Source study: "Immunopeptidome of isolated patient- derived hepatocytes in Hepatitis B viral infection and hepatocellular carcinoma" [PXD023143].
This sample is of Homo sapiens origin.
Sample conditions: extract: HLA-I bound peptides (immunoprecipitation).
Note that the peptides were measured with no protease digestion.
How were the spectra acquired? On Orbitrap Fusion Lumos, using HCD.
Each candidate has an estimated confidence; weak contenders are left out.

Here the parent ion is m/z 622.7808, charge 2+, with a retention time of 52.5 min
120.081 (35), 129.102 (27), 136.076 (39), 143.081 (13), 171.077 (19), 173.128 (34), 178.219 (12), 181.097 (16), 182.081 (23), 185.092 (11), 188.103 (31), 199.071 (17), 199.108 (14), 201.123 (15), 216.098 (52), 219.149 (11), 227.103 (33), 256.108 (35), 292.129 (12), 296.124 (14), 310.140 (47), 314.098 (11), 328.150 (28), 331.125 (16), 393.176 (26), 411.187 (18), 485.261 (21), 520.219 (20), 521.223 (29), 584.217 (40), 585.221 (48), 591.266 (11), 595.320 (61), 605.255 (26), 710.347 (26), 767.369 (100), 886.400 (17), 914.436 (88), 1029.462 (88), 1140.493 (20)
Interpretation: NTDFGDSGRLY
Posterior probability: 0.99
Formula: C53H77N15O20
Intensity explained: 49%
Cleavages seen: 6 of 10
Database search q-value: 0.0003
Source protein: Zinc finger protein 462 (ZNF462, Q96JM2)
Position in protein: 833-843
Organism: Homo sapiens
Observed mass: 1243.547 Da
Fragment matches:
120.08 imm F
136.08 imm Y
182.08 y1+
188.10 a2+
199.07 b2-NH3+
216.10 b2+
314.10 b3-NH3+
331.13 b3+
595.32 y5+
710.35 y6+
767.37 y7+
914.44 y8+
1029.46 y9+